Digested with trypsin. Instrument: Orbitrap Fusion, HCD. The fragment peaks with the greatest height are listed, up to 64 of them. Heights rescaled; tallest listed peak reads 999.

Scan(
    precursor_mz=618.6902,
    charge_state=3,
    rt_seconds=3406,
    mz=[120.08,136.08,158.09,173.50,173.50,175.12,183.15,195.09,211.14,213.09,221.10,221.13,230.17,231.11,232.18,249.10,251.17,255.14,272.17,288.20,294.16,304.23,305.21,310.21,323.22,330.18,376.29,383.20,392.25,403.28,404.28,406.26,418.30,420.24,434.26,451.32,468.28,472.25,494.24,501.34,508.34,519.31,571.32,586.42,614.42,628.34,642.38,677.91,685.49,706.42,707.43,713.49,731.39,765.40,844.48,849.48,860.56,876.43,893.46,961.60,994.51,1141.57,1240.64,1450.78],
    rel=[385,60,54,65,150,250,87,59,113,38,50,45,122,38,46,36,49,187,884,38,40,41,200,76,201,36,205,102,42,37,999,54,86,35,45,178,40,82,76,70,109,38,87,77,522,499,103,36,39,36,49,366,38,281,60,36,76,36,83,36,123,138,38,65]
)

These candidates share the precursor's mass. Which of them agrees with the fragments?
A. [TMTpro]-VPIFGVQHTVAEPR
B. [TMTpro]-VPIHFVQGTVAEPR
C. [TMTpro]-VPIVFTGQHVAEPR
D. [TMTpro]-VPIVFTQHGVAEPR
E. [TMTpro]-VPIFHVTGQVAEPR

Chosen: D ([TMTpro]-VPIVFTQHGVAEPR).

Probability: 99%
Peak assignments: 120.08 (imm(F)) | 158.09 (y1-NH3) | 175.12 (y1) | 183.15 (internal PI-CO) | 195.09 (internal HG) | 211.14 (internal PI) | 255.14 (y2-NH3) | 272.17 (y2) | 294.16 (internal HGV) | 305.21 (cleaved tag) | 310.21 (internal PIV) | 376.29 (a1) | 383.20 (y7(2+)) | 404.28 (b1) | 472.25 (y4) | 501.34 (b2) | 571.32 (y5) | 586.42 (a3) | 614.42 (b3) | 628.34 (y6) | 642.38 (b9(2+)) | 685.49 (a4) | 713.49 (b4) | 765.40 (y7) | 860.56 (b5) | 876.43 (y8-NH3) | 893.46 (y8) | 961.60 (b6) | 994.51 (y9) | 1141.57 (y10) | 1240.64 (y11) | 1450.78 (y13)